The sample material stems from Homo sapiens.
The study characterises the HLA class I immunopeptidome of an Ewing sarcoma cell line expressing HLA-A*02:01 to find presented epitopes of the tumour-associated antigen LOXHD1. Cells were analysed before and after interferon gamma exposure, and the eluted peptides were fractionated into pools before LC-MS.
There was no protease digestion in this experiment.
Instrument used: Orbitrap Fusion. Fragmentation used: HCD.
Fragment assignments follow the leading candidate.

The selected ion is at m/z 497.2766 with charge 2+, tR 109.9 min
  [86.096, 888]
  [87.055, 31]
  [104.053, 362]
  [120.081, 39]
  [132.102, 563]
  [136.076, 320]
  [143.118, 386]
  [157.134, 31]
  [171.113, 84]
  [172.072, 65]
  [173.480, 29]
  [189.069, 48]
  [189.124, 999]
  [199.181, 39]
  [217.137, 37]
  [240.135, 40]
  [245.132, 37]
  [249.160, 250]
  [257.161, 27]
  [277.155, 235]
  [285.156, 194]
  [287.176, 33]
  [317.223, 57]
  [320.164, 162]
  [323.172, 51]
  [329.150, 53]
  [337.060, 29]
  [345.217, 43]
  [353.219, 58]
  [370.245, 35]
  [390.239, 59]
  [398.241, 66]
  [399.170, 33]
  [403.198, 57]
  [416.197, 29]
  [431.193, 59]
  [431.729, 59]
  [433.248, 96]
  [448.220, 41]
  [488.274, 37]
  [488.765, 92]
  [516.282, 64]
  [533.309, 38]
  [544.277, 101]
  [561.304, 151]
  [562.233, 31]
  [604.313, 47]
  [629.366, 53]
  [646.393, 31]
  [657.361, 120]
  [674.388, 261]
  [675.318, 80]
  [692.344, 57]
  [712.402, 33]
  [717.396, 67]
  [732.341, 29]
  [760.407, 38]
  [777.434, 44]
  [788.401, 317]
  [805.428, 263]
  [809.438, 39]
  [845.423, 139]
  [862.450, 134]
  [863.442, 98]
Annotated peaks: {"y1 +L": 132.102, "y2 +G": 189.124, "y3 +M": 320.164, "y4 +L": 433.248, "y6 +GN": 604.313, "y7 +I": 717.396, "b2 +YL": 277.155, "b3 +I": 390.239, "b5 +GN": 561.304, "b6 +L": 674.388, "b7 +M": 805.428, "b8 +G": 862.450, "y2-18": 171.113, "b5-17": 544.277, "b6-17": 657.361, "b7-17": 788.401, "b8-17": 845.423, "a2": 249.160, "a5": 533.309, "a6": 646.393, "a7": 777.434, "p-18(2+)": 488.274, "p-17(2+)": 488.765, "int(GN)": 172.072, "int(MG)": 189.069, "int(LM-28)": 217.137, "int(LM)": 245.132, "int(IGN)": 285.156, "int(LIGN)": 398.241, "int(GNLM)": 416.197, "Imm-L/I": 86.096, "Imm-N": 87.055, "Imm-M": 104.053, "Imm-Y": 136.076}
Rank 1: YLIGNLMGL (99%)
Matched intensity: 79%
Backbone bonds with an ion: 6 of 8
Protein's organism: Homo sapiens
Residues the ladder does not order: Y1-L2, G4-N5